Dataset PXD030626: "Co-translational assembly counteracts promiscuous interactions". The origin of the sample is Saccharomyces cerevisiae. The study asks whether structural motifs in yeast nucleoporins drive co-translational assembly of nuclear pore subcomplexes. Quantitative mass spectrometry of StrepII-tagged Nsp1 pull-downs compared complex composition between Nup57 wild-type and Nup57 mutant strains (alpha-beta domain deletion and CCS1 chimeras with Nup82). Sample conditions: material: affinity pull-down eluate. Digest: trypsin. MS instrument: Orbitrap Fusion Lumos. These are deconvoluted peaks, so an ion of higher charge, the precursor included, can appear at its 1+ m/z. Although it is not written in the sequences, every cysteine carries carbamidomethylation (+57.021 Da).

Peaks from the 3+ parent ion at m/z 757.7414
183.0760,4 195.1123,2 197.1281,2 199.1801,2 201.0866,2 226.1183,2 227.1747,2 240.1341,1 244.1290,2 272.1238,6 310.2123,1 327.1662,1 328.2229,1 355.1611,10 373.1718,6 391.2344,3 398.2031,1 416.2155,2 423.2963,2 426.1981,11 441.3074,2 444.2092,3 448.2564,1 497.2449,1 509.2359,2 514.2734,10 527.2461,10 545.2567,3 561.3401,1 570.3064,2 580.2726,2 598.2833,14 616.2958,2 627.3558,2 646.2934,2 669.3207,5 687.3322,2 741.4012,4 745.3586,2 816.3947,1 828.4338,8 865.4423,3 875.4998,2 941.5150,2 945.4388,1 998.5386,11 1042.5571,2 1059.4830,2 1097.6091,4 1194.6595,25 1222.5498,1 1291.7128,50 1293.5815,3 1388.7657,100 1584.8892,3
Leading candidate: [Acetyl]-SAATATAAPVPPPVGISNLPNQR 99%
Mods: acetylation on the N-terminus | Molecular formula: C99H163N29O32 | Error: +0.2 ppm | Intensity explained: 89% | Bonds covered: 17 of 22 | Neutral mass: 2270.202 Da
Identified fragments: 514.2734 y4 | 627.3558 y5 | 741.4012 y6 | 828.4338 y7 | 941.5150 y8 | 998.5386 y9 | 1097.6091 y10 | 1194.6595 y11 | 1291.7128 y12 | 1388.7657 y13 | 1584.8892 y15 | 201.0866 b2 | 272.1238 b3 | 373.1718 b4 | 444.2092 b5 | 545.2567 b6 | 616.2958 b7 | 687.3322 b8 | 497.2449 y4-17 | 183.0760 b2-18 | 355.1611 b4-18 | 426.1981 b5-18 | 527.2461 b6-18 | 598.2833 b7-18 | 669.3207 b8-18 | 865.4423 b10-18 | 244.1290 a3 | 416.2155 a5 | 195.1123 int. PP | 197.1281 int. PV | 240.1341 int. AAP | 391.2344 int. PVPP | 448.2564 int. PPPVG | 561.3401 int. PPPVGI